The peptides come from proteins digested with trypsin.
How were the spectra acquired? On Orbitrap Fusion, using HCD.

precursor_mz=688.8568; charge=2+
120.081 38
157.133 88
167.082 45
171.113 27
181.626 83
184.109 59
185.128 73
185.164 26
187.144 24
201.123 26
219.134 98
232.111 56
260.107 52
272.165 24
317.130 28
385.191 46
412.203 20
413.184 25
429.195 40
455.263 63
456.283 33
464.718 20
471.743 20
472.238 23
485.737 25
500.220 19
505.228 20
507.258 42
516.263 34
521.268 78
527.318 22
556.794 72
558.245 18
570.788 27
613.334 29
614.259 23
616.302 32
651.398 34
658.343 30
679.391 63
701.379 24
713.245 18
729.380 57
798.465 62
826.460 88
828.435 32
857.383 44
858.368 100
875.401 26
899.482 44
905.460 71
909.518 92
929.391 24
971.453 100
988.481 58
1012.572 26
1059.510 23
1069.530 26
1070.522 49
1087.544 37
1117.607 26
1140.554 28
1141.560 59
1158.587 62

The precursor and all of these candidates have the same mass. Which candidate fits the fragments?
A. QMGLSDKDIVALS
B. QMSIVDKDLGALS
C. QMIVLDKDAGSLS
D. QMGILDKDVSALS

Choice A, QMGLSDKDIVALS. Matched ions (b and y): 8 for A, 5 for B, 5 for C and 6 for D.

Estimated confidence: very high, 99%
Peak labels: 971.453: b9-NH3; 858.368: b8-NH3; 219.134: y2; 1158.587: b11; 1141.560: b11-NH3; 988.481: b9; 232.111: a2; 260.107: b2; 1070.522: b10-NH3; 857.383: b8-H2O; 429.195: b8-H2O 2+; 1087.544: b10; 456.283: int(KDIV); 317.130: b3; 570.788: b11-H2O 2+; 875.401: b8; 1069.530: b10-H2O; 201.123: y2-H2O; 1117.607: y11; 485.737: b9-H2O 2+; 413.184: b4-NH3; 272.165: y3-H2O; 472.238: int(DKDI); 614.259: b6-H2O; 412.203: b4-H2O; 500.220: b5-NH3